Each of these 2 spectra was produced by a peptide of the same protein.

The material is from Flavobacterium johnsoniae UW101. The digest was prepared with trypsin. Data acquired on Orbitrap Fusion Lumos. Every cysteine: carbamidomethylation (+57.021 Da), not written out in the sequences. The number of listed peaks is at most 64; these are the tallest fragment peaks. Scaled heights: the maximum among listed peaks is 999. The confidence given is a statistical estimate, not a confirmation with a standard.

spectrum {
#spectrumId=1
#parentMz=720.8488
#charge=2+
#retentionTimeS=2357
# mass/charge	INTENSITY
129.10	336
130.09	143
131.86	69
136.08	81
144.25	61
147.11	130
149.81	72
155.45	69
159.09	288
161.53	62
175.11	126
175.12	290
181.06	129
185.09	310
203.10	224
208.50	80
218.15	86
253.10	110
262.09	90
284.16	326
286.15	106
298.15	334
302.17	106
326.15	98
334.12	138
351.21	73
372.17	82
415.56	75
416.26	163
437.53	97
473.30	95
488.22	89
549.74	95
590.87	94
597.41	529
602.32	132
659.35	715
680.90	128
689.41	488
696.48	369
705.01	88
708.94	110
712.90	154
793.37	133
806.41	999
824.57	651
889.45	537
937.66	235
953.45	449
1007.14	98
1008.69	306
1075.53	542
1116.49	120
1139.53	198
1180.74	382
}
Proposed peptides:
1. TTVWM(ox)FGGEIQR (almost certain, 99%)
Ion assignments: 806.41 = y7, 659.35 = y6, 1075.53 = y9-CH4SO, 889.45 = y8-CH4SO, 953.45 = y8, 284.16 = b3-H2O, 185.09 = b2-H2O, 175.12 = y1, 159.09 = imm W, 203.10 = b2, 1139.53 = y9, 416.26 = y3, 602.32 = y5, 175.11 = a2, 302.17 = b3, 286.15 = y2-NH3
Probable second peptide in the scan: NM(ox)GDAIKVPIIVR [z=2] - 262.09 = b2, 597.41 = y5, 696.48 = y6, 824.57 = y7, 937.66 = y8, 1008.69 = y9, 1180.74 = y11

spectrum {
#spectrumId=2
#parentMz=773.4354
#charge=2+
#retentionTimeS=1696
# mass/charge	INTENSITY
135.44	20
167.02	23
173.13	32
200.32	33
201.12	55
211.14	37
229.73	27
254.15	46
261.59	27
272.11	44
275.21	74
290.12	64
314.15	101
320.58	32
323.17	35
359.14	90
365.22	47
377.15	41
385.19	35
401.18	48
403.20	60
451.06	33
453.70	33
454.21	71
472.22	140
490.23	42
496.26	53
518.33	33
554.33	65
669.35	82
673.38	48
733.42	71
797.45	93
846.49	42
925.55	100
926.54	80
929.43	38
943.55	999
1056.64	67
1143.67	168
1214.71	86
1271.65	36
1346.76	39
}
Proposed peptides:
1. ISMASIPLTNKDKK (almost certain, 99%)
Ion assignments: 943.55 = y8, 1143.67 = y10, 472.22 = b5-H2O, 314.15 = b3-H2O, 925.55 = y8-H2O, 1214.71 = y11, 669.35 = PLTNKD internal, 926.54 = y8-NH3, 275.21 = y2, 733.42 = y6, 1056.64 = y9, 554.33 = PLTNK internal, 290.12 = SMA internal, 403.20 = b4, 201.12 = b2, 673.38 = y12²⁺, 272.11 = SMA-H2O internal, 490.23 = b5, 377.15 = SMAS internal, 211.14 = IP internal, 385.19 = b4-H2O, 518.33 = y4, 173.13 = a2

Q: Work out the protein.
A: NADH dehydrogenase subunit G (nuoG, A5FKK1).

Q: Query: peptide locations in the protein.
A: TTVWMFGGEIQR (244-255), ISMASIPLTNKDKK (329-342).

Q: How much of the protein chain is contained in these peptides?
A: Covered: 26 of 342 residues = 8%.